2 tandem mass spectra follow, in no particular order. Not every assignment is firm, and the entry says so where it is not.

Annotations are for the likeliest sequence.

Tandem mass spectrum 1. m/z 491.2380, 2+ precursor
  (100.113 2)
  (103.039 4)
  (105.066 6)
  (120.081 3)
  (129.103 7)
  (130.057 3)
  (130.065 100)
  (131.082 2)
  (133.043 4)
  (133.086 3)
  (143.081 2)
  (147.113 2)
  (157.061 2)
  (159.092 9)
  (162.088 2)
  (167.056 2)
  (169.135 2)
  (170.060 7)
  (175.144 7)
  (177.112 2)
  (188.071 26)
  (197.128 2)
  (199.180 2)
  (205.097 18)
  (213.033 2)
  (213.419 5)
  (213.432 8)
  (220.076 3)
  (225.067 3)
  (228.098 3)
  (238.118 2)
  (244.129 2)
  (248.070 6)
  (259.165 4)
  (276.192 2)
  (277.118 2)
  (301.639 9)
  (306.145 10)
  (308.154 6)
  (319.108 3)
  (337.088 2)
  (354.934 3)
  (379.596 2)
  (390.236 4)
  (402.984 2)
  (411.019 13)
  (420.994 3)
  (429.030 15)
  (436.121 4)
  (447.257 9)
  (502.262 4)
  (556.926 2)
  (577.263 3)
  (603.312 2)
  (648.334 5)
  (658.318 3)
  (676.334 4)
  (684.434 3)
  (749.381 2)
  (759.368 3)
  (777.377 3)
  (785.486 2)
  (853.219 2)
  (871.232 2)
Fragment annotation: 205.097 [y1], 306.145 [y2], 244.129 [b2], 577.263 [b5], 676.334 [b6], 777.377 [b7], 658.318 [b6-18], 759.368 [b7-18], 648.334 [a6], 749.381 [a7], 120.081 [F immonium], 159.092 [W immonium]
Top candidate: KDEFGVTW - 0.70
Precursor neutral mass: 980.461 Da

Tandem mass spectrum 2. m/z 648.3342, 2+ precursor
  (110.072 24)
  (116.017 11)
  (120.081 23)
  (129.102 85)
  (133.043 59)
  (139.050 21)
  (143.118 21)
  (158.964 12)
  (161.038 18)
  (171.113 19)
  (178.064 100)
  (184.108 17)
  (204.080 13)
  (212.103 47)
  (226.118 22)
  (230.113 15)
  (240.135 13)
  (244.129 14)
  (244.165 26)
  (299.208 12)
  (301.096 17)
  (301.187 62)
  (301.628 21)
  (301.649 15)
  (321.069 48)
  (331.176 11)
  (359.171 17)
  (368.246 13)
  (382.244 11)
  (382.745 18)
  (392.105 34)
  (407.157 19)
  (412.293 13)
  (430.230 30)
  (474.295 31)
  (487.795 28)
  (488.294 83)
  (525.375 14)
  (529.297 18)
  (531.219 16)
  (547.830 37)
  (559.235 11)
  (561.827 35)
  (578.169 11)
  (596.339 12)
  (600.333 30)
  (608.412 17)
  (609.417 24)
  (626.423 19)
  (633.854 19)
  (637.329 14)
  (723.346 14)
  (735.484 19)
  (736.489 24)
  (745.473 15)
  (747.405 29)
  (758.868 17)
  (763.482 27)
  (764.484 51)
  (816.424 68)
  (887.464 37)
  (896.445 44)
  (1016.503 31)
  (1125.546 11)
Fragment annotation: 637.329 [y5], 896.445 [y8], 1125.546 [y10], 171.113 [b2], 143.118 [a2], 244.165 [a3]
Top candidate: AVTQSTAGLEYR - 0.25
Precursor neutral mass: 1294.654 Da

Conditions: Protein cleavage by trypsin. Data were collected with HCD fragmentation on Q Exactive HF-X.